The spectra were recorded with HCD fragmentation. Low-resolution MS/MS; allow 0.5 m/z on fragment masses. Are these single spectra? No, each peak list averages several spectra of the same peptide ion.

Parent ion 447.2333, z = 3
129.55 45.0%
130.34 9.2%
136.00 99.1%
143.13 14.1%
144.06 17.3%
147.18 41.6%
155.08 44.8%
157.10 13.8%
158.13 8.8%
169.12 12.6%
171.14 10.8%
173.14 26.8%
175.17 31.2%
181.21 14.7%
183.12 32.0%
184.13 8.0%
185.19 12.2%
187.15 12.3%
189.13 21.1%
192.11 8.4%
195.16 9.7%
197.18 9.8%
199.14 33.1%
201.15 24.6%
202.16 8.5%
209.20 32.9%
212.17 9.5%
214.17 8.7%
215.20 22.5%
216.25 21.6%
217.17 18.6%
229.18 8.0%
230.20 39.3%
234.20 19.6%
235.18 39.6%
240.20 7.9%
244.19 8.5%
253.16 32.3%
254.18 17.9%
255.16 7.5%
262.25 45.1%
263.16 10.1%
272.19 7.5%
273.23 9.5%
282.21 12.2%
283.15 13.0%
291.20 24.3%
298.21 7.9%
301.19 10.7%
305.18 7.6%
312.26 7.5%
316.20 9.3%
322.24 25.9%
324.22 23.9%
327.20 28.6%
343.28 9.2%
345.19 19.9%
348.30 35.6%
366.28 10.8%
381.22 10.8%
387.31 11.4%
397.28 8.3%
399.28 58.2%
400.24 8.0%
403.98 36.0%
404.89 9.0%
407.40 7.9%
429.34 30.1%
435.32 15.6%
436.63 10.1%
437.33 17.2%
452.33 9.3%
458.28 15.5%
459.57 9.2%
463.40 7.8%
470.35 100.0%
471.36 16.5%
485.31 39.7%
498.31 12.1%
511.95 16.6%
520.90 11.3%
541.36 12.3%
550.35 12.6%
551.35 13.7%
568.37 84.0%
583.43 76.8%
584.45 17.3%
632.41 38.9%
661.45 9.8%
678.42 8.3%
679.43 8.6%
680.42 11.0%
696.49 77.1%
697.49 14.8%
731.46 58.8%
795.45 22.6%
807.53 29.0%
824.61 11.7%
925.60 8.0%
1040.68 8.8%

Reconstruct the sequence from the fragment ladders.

The precursor appears at m/z 447.2333 with charge 3+; its neutral mass is 1338.678 Da.

Reading the y ions from the C-terminus, with water plus a proton (19.018) as the start:
y1 147.18: +128.16 = K/Q
y2 262.25: +115.07 = D
y3 399.28: +137.03 = H
y4 470.35: +71.07 = A
y5 583.43: +113.08 = L/I
y6 696.49: +113.06 = L/I
y7 824.61: +128.12 = K/Q
y8 925.60: +100.99 = T
y9 1040.68: +115.08 = D
Delta mass, final y ion to intact peptide (MH+): 299.01 = a gap that may be L/I + W (this step gives no order)

These steps get as far as (299.01 Da)DT(K/Q)LLAHD(K/Q), leaving the gaps open. Each L may be isoleucine.

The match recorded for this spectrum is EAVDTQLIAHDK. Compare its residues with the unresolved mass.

- EAV: calculated 299.148, observed 299.01
Calculated mass 1338.678 Da; observed 1338.678 Da.

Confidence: 99%
Peak labels: 147.18 (y1+), 262.25 (y2+), 399.28 (y3+), 470.35 (y4+), 583.43 (y5+), 696.49 (y6+), 824.61 (y7+), 925.60 (y8+), 463.40 (y8++), 1040.68 (y9+), 520.90 (y9++), 201.15 (b2+), 244.19 (y2-H2O+), 452.33 (y4-H2O+), 183.12 (b2-H2O+), 282.21 (b3-H2O+), 397.28 (b4-H2O+), 498.31 (b5-H2O+), 173.14 (a2+), 272.19 (a3+), 387.31 (a4+), 400.24 (y3+ 13C), 584.45 (y5+ 13C), 697.49 (y6+ 13C)